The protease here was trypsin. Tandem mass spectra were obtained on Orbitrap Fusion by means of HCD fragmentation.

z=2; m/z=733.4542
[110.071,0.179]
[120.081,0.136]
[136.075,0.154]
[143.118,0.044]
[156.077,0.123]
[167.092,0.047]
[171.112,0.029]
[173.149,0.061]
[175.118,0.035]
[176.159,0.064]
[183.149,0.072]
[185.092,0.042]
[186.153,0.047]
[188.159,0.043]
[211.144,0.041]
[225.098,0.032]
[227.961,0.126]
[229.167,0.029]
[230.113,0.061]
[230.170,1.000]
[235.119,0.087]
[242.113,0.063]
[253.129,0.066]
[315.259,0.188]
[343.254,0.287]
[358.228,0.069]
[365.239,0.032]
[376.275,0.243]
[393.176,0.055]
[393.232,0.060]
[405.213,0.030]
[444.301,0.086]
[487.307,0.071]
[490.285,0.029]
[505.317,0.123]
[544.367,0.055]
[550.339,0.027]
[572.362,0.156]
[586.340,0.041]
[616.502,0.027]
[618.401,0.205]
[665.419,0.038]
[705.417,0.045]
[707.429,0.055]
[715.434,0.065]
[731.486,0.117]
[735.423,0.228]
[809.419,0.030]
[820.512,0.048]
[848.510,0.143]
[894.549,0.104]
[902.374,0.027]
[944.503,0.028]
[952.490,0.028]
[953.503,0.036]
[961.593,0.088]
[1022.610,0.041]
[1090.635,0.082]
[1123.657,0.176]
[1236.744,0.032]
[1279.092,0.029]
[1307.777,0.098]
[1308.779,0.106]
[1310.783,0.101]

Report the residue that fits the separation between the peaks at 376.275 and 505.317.
The spacing comes out at 129.042. That corresponds to glutamate (E), residue mass 129.043.

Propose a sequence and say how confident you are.
* (tmt)-ITQYLLEK(tmt) (0.99)

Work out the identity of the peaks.
immonium Y: 136.075
int(TQ): 230.113
intact tag: 230.170
a1: 315.259
b1: 343.254
y1: 376.275
int(TQY): 393.176
int(QYL): 405.213
b2: 444.301
y2-H2O: 487.307
y2: 505.317
a3: 544.367
b3: 572.362
y3: 618.401
a4: 707.429
y4: 731.486
b4: 735.423
a5: 820.512
b5: 848.510
y5: 894.549
b6: 961.593
y6: 1022.610
b7: 1090.635
y7: 1123.657

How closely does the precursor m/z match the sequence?
Since the calculated m/z is 733.4552, the error works out to -1.3 ppm.

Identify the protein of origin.
Myosin 10A, isoform D (Myo10A, Q0KHU0), residues 323 to 330; number of other genes with the same peptide: 1.